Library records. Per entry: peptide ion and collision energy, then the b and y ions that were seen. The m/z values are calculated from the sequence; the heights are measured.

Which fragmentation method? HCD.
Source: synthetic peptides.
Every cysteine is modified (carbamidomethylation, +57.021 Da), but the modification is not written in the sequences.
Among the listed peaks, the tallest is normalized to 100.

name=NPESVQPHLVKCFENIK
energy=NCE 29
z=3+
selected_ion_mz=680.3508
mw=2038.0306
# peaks
* 147.113 = 41.36 <y1>
* 212.103 = 20.53 <b2>
* 260.197 = 19.59 <y2>
* 341.146 = 12.37 <b3>
* 644.348 = 17.90 <y10^2>
* 692.874 = 100.00 <y11^2>
* 756.903 = 21.58 <y12^2>
* 806.437 = 25.44 <y13^2>
* 810.381 = 39.99 <y6>
* 833.406 = 44.02 <b14^2>
* 849.953 = 68.02 <y14^2>
* 914.475 = 45.26 <y15^2>
* 938.476 = 23.60 <y7>
* 1037.545 = 16.49 <y8>
* 1150.629 = 9.12 <y9>
//

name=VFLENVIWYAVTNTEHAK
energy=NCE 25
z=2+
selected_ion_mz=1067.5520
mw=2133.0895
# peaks
* 247.144 = 9.41 <b2>
* 360.228 = 11.38 <b3>
* 702.382 = 49.78 <b6>
* 800.390 = 31.86 <y7>
* 815.466 = 29.88 <b7>
* 899.458 = 14.28 <y8>
* 944.484 = 11.38 <y16^2>
* 970.495 = 14.69 <y9>
* 1001.545 = 15.38 <b8>
* 1133.559 = 54.10 <y10>
* 1164.609 = 12.48 <b9>
* 1235.646 = 11.67 <b10>
* 1319.638 = 100.00 <y11>
* 1432.722 = 85.74 <y12>
//

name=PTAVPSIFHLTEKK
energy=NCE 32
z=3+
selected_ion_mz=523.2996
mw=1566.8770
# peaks
* 147.113 = 15.82 <y1>
* 199.108 = 14.64 <b2>
* 270.145 = 20.65 <b3>
* 275.208 = 11.36 <y2>
* 369.213 = 16.72 <b4>
* 378.224 = 5.32 <y6^2>
* 451.758 = 3.43 <y7^2>
* 475.758 = 3.81 <b9^2>
* 505.298 = 8.18 <y4>
* 508.300 = 1.67 <y8^2>
* 551.816 = 5.14 <y9^2>
* 553.298 = 3.55 <b6>
* 600.343 = 100.00 <y10^2>
* 618.382 = 10.77 <y5>
* 649.877 = 11.31 <y11^2>
* 666.382 = 1.70 <b7>
* 685.396 = 8.78 <y12^2>
* 735.919 = 10.03 <y13^2>
* 755.441 = 14.73 <y6>
* 813.451 = 1.67 <b8>
* 902.509 = 15.53 <y7>
* 1015.594 = 4.66 <y8>
* 1102.625 = 6.59 <y9>
* 1199.678 = 26.12 <y10>
//

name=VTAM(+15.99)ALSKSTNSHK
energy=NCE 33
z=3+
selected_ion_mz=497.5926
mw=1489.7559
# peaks
* 147.113 = 8.10 <y1>
* 201.123 = 22.77 <b2>
* 284.172 = 4.95 <y2>
* 371.204 = 2.57 <y3>
* 419.196 = 1.95 <b4>
* 444.730 = 7.57 <y8^2>
* 485.247 = 4.82 <y4>
* 490.233 = 2.49 <b5>
* 501.272 = 6.14 <y9^2>
* 536.791 = 17.53 <y10^2>
* 586.294 = 6.29 <y5>
* 610.309 = 28.81 <y11^2>
* 645.827 = 72.51 <y12^2>
* 673.326 = 19.96 <y6>
* 696.351 = 100.00 <y13^2>
* 801.421 = 10.19 <y7>
* 888.453 = 28.03 <y8>
* 1001.537 = 10.28 <y9>
* 1072.575 = 11.78 <y10>
//

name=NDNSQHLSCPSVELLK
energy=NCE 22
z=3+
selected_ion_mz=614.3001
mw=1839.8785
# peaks
* 147.113 = 5.10 <y1>
* 230.077 = 27.81 <b2>
* 344.120 = 4.78 <b3>
* 373.281 = 1.25 <y3>
* 393.242 = 50.63 <y7^2>
* 405.180 = 6.31 <b7^2>
* 431.152 = 1.81 <b4>
* 448.696 = 7.11 <b8^2>
* 473.257 = 17.48 <y8^2>
* 528.712 = 18.60 <b9^2>
* 601.392 = 5.58 <y5>
* 641.845 = 6.81 <y11^2>
* 688.424 = 5.44 <y6>
* 696.270 = 1.61 <b6>
* 705.874 = 5.08 <y12^2>
* 734.810 = 2.42 <b13^2>
* 749.390 = 39.70 <y13^2>
* 785.477 = 89.45 <y7>
* 791.352 = 1.99 <b14^2>
* 806.412 = 100.00 <y14^2>
* 809.354 = 1.90 <b7>
* 863.925 = 38.09 <y15^2>
* 896.386 = 7.32 <b8>
* 945.507 = 13.59 <y8>
* 1032.539 = 10.03 <y9>
* 1056.416 = 8.51 <b9>
* 1145.623 = 1.91 <y10>
//

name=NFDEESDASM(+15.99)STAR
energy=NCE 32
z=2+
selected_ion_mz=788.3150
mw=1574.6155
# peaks
* 246.156 = 26.68 <y2>
* 262.119 = 100.00 <b2>
* 377.146 = 48.29 <b3>
* 668.303 = 35.55 <y6>
* 739.340 = 42.38 <y7>
* 854.367 = 45.87 <y8>
* 941.399 = 94.87 <y9>
* 1070.442 = 54.74 <y10>
* 1199.484 = 50.20 <y11>
* 1314.511 = 87.55 <y12>
//

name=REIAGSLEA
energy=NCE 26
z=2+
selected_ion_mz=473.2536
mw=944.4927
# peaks
* 219.098 = 9.94 <y2>
* 235.640 = 0.50 <b4^2>
* 286.151 = 0.78 <b2>
* 307.666 = 4.80 <b6^2>
* 332.182 = 1.51 <y3>
* 364.208 = 2.00 <b7^2>
* 399.235 = 2.94 <b3>
* 428.730 = 1.30 <b8^2>
* 470.272 = 5.16 <b4>
* 527.294 = 6.90 <b5>
* 614.326 = 59.57 <b6>
* 727.410 = 100.00 <b7>
* 856.452 = 19.81 <b8>
//